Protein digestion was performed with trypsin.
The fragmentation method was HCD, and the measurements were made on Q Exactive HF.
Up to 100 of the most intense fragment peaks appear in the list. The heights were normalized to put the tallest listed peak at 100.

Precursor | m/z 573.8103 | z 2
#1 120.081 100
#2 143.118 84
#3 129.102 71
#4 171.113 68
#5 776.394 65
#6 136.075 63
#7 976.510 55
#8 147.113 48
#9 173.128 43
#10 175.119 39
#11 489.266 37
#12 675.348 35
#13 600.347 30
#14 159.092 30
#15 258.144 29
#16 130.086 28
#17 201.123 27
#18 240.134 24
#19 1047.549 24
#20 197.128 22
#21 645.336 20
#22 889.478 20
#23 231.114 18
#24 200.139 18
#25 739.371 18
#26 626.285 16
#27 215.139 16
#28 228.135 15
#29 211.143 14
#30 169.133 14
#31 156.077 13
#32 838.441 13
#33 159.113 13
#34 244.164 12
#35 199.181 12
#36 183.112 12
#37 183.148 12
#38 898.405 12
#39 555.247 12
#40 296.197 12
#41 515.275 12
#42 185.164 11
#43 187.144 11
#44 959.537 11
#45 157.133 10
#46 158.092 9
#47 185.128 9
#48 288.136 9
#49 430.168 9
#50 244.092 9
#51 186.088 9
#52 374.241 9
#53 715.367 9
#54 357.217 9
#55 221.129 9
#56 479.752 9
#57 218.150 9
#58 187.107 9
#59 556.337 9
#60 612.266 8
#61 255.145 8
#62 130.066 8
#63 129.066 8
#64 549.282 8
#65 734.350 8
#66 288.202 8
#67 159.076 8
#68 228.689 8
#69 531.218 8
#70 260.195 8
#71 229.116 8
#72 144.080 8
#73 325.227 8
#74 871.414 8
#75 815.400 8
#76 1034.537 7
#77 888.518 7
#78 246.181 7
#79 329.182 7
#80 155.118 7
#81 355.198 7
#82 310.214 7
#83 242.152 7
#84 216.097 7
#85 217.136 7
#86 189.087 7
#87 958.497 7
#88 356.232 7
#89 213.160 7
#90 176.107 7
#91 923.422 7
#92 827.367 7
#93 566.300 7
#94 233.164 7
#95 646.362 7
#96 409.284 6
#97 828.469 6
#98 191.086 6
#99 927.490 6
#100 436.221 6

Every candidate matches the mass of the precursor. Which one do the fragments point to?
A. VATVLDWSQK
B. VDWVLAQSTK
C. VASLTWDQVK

VASLTWDQVK (C). Matched b and y ions: 5 for A, 2 for B and 11 for C.

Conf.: 0.99
Annotated peaks: y1-H2O at 129.102, y1-NH3 at 130.086, a2 at 143.118, y1 at 147.113, W immonium at 159.092, b2 at 171.113, b3-H2O at 240.134, y2 at 246.181, b3 at 258.144, y3-NH3 at 357.217, y3 at 374.241, internal WDQ at 430.168, y8-H2O^2 at 479.752, y4 at 489.266, y9-H2O^2 at 515.275, internal TWDQ at 531.218, y5 at 675.348, y6 at 776.394, y7 at 889.478, y8-H2O at 958.497, y8 at 976.510, y9 at 1047.549